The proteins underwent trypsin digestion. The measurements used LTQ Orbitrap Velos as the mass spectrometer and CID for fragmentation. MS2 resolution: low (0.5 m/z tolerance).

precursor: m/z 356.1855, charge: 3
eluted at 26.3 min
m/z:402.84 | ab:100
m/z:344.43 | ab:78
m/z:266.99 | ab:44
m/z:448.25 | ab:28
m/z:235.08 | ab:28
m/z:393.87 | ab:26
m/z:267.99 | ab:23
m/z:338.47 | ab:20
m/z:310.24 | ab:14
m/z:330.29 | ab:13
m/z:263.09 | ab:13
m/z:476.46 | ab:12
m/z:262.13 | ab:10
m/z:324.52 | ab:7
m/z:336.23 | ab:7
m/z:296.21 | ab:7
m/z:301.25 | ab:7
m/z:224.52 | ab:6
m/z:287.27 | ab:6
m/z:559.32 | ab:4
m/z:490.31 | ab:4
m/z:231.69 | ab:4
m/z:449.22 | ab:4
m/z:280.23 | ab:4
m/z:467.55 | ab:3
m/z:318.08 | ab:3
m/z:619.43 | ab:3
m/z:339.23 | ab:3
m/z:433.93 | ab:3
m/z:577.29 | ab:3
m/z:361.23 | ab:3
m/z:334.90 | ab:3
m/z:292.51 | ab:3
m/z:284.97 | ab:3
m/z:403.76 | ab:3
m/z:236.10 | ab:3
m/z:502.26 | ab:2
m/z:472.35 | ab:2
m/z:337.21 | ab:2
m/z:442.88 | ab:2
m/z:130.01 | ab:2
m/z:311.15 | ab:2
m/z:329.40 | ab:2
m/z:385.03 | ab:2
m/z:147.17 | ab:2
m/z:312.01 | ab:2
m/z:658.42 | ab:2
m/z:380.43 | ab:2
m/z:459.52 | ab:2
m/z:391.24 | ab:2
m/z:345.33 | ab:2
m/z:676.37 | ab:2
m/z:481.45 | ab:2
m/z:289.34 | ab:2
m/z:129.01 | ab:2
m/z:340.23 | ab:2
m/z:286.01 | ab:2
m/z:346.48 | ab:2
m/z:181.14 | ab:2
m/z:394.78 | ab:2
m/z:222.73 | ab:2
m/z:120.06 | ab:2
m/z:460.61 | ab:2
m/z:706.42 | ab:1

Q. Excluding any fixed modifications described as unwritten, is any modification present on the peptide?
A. No, there is none to report.

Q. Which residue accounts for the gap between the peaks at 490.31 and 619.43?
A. The peaks are 129.12 apart, matching glutamate (E) with residue mass 129.04.

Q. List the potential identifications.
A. DFKVESVDK
Match confidence: 0.99

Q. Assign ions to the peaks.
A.
147.17 y1
235.08 a2
262.13 y2
263.09 b2
310.24 b5 2+
338.47 y6 2+
361.23 y3
393.87 y7-H2O 2+
402.84 y7 2+
448.25 y4
449.22 y4 iso1
476.46 y8 2+
490.31 b4
577.29 y5
619.43 b5

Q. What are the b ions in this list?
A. b2, b4 and b5.